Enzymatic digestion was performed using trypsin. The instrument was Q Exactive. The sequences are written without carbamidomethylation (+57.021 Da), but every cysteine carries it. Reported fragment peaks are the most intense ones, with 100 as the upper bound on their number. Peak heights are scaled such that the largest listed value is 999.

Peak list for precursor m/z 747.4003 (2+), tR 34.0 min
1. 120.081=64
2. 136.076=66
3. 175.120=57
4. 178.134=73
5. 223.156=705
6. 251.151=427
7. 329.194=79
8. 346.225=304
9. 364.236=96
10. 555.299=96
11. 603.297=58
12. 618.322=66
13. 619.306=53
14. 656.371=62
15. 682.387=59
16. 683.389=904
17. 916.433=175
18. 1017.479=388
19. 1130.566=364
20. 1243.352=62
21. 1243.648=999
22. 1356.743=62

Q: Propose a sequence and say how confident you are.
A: HILITGQQPAMER [0.99]

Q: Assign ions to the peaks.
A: y_1+ (175.120) | a_2+ (223.156) | b_2+ (251.151) | b_3-H2O+ (346.225) | b_3+ (364.236) | y_5+ (603.297) | y_8+ (916.433) | y_9+ (1017.479) | y_10+ (1130.566) | y_11+ (1243.648) | y_12+ (1356.743)

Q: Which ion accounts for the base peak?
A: The ion y_11+ gives the peak at m/z 1243.648; it corresponds to the last 11 residues (LITGQQPAMER), charge 1+.

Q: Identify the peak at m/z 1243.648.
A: At m/z 1243.648 the ion is y_11+, which denotes the last 11 residues (LITGQQPAMER), charge 1+.

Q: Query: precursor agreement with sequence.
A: Against the calculated m/z of 747.3983, the error is +2.7 ppm.